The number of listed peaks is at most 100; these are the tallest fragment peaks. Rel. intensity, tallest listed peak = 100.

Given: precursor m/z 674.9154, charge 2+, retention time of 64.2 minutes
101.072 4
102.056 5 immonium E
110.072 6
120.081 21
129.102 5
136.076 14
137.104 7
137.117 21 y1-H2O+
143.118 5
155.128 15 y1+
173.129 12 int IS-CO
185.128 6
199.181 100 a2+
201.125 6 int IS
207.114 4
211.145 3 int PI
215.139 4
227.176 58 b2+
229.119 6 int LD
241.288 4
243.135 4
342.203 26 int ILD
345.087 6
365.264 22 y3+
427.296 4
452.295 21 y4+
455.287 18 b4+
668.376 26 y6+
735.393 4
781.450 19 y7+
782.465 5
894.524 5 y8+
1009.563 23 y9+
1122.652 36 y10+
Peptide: IILDLISESPIK(+8) (confident)
PTMs: a heavy SILAC label on K12 | Formula: C56[13C]6H109N11[15N]2O19 | Matched intensity: 81% | Backbone bonds with an ion: 8 of 11 | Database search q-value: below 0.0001 | Protein: Heterogeneous nuclear ribonucleoprotein K (HNRNPK, P61978) | Order not shown by the fragments: S7-E8, P10-I11

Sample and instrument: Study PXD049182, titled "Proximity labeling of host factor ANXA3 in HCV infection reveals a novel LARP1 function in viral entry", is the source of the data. Sample details: organism: Homo sapiens; hepatitis C virus; strain: Huh7.5; material: cell lysate streptavidin pull-down; extract: biotinylated proteins, streptavidin enrichment, in-gel trypsin digest. The proteins were cleaved with trypsin. Setup: Q Exactive, HCD.